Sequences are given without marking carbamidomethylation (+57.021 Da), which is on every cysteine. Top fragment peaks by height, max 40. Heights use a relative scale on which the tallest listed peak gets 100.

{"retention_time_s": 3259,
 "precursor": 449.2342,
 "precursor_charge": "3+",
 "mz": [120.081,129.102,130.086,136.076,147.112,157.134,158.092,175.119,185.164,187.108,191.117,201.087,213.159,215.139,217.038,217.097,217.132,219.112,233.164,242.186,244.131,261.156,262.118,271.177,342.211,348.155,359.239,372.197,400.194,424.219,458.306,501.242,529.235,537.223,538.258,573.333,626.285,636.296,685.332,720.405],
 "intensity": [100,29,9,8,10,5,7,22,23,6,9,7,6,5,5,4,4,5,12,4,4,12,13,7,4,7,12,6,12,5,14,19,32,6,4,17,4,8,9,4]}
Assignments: 175.119 y1 +R; 359.239 y3 +AL; 458.306 y4 +V; 573.333 y5 +D; 720.405 y6 +F; 400.194 b3 +REN; 529.235 b4 +E; 626.285 b5 +P; 158.092 y1-NH3; 271.177 y2-NH3; 342.211 y3-NH3; 372.197 a3; 501.242 a4; 120.081 immonium F
Putative peptide: RENEPFDVALR
How sure: 99%
Lower-ranked matches: nothing close
Modifications: none | Elemental formula: C58H92N18O19 | Precursor error: +1.6 ppm | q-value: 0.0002 | Taxon: Proteus mirabilis | Neutral mass: 1344.681 Da | Termini: one end was not made by the enzyme | Residues the ladder does not order: R1-N3, A9-L10

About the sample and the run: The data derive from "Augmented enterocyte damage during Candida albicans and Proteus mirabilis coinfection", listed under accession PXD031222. Organisms in this study: Candida albicans and Proteus mirabilis HI4320. Conditions of this sample: strain: HI4320; medium: KBM cell culture medium; treatment: none (unconditioned medium); time: 5 h. The protein sample was treated with trypsin for digestion. What were the spectra measured on? Q Exactive HF.